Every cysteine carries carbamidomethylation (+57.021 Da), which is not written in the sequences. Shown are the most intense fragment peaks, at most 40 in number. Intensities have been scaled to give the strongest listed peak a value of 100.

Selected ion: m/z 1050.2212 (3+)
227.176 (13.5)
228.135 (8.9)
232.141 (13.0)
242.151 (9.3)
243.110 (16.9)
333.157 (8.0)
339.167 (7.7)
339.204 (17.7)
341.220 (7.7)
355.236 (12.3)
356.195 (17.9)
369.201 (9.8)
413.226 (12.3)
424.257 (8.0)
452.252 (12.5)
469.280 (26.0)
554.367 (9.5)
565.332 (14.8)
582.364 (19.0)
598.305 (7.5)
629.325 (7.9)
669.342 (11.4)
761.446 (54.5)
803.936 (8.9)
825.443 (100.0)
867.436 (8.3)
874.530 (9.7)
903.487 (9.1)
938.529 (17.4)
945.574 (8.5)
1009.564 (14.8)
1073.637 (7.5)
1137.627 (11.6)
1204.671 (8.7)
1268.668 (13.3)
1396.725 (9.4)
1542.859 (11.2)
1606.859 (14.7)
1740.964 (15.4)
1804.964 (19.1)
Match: LLQNILDAGFQMPTPIQMQAIPVM[Oxidation]LHGR (99%)
Formula: C140H230N38O38S3
Theoretical neutral mass: 3147.6395 Da
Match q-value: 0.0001
Source protein: Probable ATP-dependent RNA helicase DDX52 (DDX52, Q9Y2R4)
Protein positions: 176-203
Protein's organism: Homo sapiens
Observed mass: 3147.642 Da
Order taken from the database: L6-G9, F10-M12, P13-T14, P15-I16, A20-I21, P22-V23, M24-L25, G27-R28
Fragment ions:
| m/z | ion |
|---|---|
| 232.141 | y(2) +GR |
| 369.201 | y(3) +H |
| 629.325 | y(5) +M[Oxidation]L |
| 825.443 | y(7) +PV |
| 413.226 | y(7)(2+) |
| 1009.564 | y(9) +AI |
| 1137.627 | y(10) +Q |
| 1268.668 | y(11) +M |
| 1396.725 | y(12) +Q |
| 1606.859 | y(14) +PI |
| 803.936 | y(14)(2+) |
| 1804.964 | y(16) +PT |
| 227.176 | b(2) +LL |
| 355.236 | b(3) +Q |
| 469.280 | b(4) +N |
| 582.364 | b(5) +I |
| 938.529 | b(9) |
| 761.446 | y(7)-CH4SO |
| 874.530 | y(8)-CH4SO |
| 1204.671 | y(11)-CH4SO |
| 1542.859 | y(14)-CH4SO |
| 1740.964 | y(16)-CH4SO |
| 452.252 | b(4)-NH3 |
| 565.332 | b(5)-NH3 |
| 554.367 | a(5) |
| 228.135 | int(NI) |
| 242.151 | int(LQ) |
| 243.110 | int(QN) |
| 333.157 | int(GFQ) |
| 339.204 | int(PIQ) |
| 341.220 | int(NIL) |
| 356.195 | int(LQN) |
| 598.305 | int(PIQMQ) |
| 669.342 | int(PIQMQA) |

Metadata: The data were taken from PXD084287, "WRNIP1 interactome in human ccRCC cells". Source species: Homo sapiens. Conditions of this sample: strain: 786-O; material: cell lysate immunoprecipitate; health: clear cell renal cell carcinoma; treatment: MG132; time: 6 h; extract: anti-WRNIP1 immunoprecipitation. Digested with trypsin. Recorded with HCD fragmentation (instrument: Q Exactive HF).